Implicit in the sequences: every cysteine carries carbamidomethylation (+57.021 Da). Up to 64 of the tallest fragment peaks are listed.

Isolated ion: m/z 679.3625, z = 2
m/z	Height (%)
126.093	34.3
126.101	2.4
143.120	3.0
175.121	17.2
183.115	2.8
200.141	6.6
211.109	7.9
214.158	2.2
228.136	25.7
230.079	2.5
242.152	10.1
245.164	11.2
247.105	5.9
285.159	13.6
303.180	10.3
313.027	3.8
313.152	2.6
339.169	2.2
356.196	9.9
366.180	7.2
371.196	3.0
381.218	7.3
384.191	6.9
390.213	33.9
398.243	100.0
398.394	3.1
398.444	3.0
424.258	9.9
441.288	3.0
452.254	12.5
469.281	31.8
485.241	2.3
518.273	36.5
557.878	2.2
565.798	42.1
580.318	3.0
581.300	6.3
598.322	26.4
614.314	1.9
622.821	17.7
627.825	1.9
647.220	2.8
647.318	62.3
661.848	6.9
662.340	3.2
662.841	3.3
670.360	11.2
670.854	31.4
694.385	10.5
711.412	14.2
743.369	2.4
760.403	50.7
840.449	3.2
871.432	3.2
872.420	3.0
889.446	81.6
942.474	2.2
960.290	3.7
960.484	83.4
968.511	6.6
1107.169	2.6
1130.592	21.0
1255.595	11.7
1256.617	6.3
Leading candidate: LNK(ac)AEIEQSQR
Estimated confidence: 0.99
Mods: acetylation on K3
Elemental formula: C56H96N18O21
Calculated mass: 1356.6997 Da
Protein match: Ras-related protein Rab-28 (RAB28, P51157)
Protein positions: 182-192
Organism: Homo sapiens
Precursor neutral mass: 1356.710 Da
Residues the ladder does not order: none
Fragment matches:
- immonium K(ac)-NH3, 126.093
- immonium K(ac), 143.120
- y(1), 175.121
- a(2), 200.141
- b(2)-NH3, 211.109
- internal K(ac)A-CO, 214.158
- b(2), 228.136
- internal K(ac)A, 242.152
- internal NK(ac), 285.159
- y(2), 303.180
- internal NK(ac)A, 356.196
- internal K(ac)AE, 371.196
- b(3)-NH3, 381.218
- y(3), 390.213
- b(3), 398.243
- a(4), 441.288
- b(4)-NH3, 452.254
- b(4), 469.281
- internal NK(ac)AE, 485.241
- y(4), 518.273
- y(9)^2+, 565.798
- b(5)-H2O, 580.318
- b(5)-NH3, 581.300
- b(5), 598.322
- y(10)^2+, 622.821
- y(5), 647.318
- prec-H2O^2+, 670.360
- prec-NH3^2+, 670.854
- b(6)-NH3, 694.385
- b(6), 711.412
- y(6)-NH3, 743.369
- y(6), 760.403
- b(7), 840.449
- y(7)-H2O, 871.432
- y(7)-NH3, 872.420
- y(7), 889.446
- y(8)-H2O, 942.474
- y(8), 960.484
- b(8), 968.511
- y(9), 1130.592

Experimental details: The sample was prepared from Homo sapiens. Proteins were cut into peptides with trypsin. Fragment ions were generated by HCD.